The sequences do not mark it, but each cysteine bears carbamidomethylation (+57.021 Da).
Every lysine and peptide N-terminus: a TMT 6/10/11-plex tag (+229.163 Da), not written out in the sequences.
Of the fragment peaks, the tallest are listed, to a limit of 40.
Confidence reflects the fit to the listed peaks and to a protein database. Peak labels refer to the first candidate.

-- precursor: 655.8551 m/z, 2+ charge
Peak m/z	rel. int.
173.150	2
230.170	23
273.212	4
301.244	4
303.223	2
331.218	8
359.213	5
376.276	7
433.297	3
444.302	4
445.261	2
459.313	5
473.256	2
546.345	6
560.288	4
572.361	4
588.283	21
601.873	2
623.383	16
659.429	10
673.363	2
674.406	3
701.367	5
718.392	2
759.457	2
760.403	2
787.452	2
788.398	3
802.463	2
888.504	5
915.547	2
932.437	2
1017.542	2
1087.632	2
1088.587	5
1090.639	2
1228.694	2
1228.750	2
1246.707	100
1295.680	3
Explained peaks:
y1 +K 376.276
b1 +E 359.213
b2 +N 473.256
b3 +D 588.283
b4 +I 701.367
b5 +S 788.398
y2-64 459.313
y3-64 546.345
y4-64 659.429
y6-64 888.504
a1 331.218
a2 445.261
a3 560.288
a5 760.403
whole tag 230.170
Rank 1: ENDISM(+15.99)K
Chance of being right: 99%
Chemical formula: C49[13C]8H97N11[15N]2O19S | Precursor mass error: +0.2 ppm | Matched intensity: 38% | Cleavages seen: 6 of 6 | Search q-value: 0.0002 | Protein: Putative cysteine ligase BshC (bshC, Q99UT3) | Protein positions: 478-484 | Species: Staphylococcus aureus | Measured neutral mass: 1309.696 Da | Residues whose order the peaks leave open: none

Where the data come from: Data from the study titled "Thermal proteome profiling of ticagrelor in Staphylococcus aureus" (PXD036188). Source organism: Staphylococcus aureus. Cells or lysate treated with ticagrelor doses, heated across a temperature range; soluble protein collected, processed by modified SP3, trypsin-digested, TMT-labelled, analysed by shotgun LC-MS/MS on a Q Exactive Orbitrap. Recorded for this sample: tmt mix: ticagrelor doses and temperatures (2D thermal proteome profiling). Digested with trypsin. The data come from Q Exactive.